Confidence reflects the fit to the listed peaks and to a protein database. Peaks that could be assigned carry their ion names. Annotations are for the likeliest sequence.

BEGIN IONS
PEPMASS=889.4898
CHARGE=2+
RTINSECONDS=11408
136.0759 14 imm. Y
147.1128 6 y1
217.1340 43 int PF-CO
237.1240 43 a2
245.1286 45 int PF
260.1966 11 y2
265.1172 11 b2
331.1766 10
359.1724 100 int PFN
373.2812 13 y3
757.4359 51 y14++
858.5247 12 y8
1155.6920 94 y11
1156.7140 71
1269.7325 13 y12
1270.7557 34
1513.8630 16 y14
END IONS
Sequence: TYPFNPTVDSVAIILK
Conf.: fairly high
Formula: C84H132N18O24 | Calculated monoisotopic mass: 1776.9662 Da | Precursor mass error: -0.6 ppm | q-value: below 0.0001 | Residues the ladder does not order: T1-Y2, P3-F4, P6-V8, D9-I13

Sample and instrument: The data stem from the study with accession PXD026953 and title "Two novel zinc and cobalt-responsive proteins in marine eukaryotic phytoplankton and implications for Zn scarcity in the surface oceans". Sample details: organism: Thalassiosira pseudonana; strain: CCMP1335; material: whole cells; treatment: zinc added (no cobalt); time: log phase; medium: EDTA-buffered trace metal seawater medium. Proteins were digested with trypsin. Mass spectrometer used: Q Exactive.